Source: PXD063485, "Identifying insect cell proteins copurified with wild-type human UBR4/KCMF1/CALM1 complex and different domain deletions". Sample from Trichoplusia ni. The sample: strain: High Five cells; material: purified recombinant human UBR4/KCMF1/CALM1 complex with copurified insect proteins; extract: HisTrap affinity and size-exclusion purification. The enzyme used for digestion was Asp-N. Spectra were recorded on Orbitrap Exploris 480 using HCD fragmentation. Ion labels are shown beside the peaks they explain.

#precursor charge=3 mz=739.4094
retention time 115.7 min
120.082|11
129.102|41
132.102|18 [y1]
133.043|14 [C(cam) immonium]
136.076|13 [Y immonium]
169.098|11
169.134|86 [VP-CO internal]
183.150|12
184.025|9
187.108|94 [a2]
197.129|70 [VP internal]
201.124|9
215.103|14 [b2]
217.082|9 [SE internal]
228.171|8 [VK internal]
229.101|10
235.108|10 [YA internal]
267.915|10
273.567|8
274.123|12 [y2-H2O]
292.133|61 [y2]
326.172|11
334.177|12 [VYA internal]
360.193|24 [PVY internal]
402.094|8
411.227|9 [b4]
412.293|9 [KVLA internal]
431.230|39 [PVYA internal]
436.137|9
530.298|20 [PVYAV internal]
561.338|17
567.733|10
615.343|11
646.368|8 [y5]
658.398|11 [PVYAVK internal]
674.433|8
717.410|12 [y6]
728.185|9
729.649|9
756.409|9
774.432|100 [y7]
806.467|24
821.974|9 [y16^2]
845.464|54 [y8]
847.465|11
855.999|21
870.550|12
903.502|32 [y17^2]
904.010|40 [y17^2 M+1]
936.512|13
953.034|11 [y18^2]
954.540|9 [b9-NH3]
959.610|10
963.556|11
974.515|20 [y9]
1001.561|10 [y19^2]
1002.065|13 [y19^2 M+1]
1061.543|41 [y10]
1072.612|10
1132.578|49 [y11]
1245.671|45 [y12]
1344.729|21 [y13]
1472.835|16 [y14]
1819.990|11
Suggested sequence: DVPVYAVKVLASEAGARVVC[Carbamidomethyl]L
Posterior probability: 99%
Alternative assignments: none
PTMs: carbamidomethylation on C20
Molecular formula: C99H166N26O29S
Share of listed intensity explained: 75%
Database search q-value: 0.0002
Order not shown by the fragments: D1-V2, A6-V7, R17-V19